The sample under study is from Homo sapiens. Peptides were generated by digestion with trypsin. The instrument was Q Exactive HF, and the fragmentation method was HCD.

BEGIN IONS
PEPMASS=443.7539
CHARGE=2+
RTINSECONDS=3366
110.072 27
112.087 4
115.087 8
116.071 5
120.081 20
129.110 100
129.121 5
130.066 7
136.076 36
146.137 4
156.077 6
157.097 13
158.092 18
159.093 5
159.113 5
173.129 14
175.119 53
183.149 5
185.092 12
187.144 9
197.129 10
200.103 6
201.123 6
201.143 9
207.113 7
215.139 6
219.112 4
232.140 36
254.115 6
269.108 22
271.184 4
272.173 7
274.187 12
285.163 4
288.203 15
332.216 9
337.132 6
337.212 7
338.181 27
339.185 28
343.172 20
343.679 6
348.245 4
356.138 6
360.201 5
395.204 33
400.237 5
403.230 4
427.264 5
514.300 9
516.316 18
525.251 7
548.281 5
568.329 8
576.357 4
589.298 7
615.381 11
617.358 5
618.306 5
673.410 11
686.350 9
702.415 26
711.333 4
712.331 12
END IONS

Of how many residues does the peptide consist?
Length: 8 residues.

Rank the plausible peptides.
1. SPSVLEVR, 0.99

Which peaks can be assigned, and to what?
| m/z | ion |
|---|---|
| 112.087 | Imm-R-NH3 |
| 157.097 | a2 |
| 158.092 | y1-NH3 |
| 175.119 | y1 |
| 185.092 | b2 |
| 254.115 | b3-H2O |
| 274.187 | y2 |
| 400.237 | y7^2+ |
| 403.230 | y3 |
| 516.316 | y4 |
| 615.381 | y5 |
| 702.415 | y6 |

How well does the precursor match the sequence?
The theoretical value, m/z 443.7533, yields a relative error of +1.4 ppm.